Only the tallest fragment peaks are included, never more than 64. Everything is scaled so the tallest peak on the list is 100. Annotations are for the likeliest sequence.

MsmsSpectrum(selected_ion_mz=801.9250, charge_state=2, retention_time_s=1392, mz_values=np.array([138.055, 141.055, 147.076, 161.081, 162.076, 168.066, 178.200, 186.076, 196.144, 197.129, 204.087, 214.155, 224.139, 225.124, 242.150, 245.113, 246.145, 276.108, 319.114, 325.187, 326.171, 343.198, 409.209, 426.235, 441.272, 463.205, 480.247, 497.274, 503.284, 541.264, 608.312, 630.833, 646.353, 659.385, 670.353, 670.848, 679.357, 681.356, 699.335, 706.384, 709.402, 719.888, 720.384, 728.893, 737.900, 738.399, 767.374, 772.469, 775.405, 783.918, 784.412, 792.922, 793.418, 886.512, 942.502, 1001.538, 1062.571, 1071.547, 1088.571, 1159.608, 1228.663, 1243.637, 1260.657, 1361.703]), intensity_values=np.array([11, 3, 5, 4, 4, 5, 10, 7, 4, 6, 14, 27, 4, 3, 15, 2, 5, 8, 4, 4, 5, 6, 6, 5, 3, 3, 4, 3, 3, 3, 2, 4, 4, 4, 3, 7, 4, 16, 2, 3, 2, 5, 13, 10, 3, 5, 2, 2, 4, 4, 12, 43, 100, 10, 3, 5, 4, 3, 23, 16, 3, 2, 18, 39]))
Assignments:
ion	m/z
y1	147.076
a2	214.155
b2-H2O	224.139
b2-NH3	225.124
b2	242.150
y2	246.145
b3-H2O	325.187
b3-NH3	326.171
b3	343.198
b4-H2O	426.235
b5-H2O	497.274
y4	503.284
y11++	630.833
y5	659.385
b12-H2O++	670.353
b12-NH3++	670.848
b12++	679.357
y12++	681.356
b7-H2O	699.335
b13-H2O++	719.888
b13-NH3++	720.384
b13++	728.893
y13++	737.900
y6	772.469
p-H2O++	792.922
p-NH3++	793.418
y7	886.512
y8	1001.538
y9-NH3	1071.547
y9	1088.571
y10	1159.608
b11	1228.663
y11-NH3	1243.637
y11	1260.657
y12	1361.703
Candidates:
1. QITTASDNLRKEVQ: very high
Modifications: none; Precursor mass error: -1.2 ppm; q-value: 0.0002; Source protein: Uncharacterized protein (LOC112291799, A0A2K1JIX3); Organism: Physcomitrium patens; Measured neutral mass: 1601.835 Da; Residues whose order the peaks leave open: none

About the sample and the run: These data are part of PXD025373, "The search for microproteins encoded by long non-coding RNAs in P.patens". This sample is of Physcomitrium patens origin. The peptides went into the measurement without being digested by a protease. The measurements used Q Exactive HF as the mass spectrometer and HCD for fragmentation.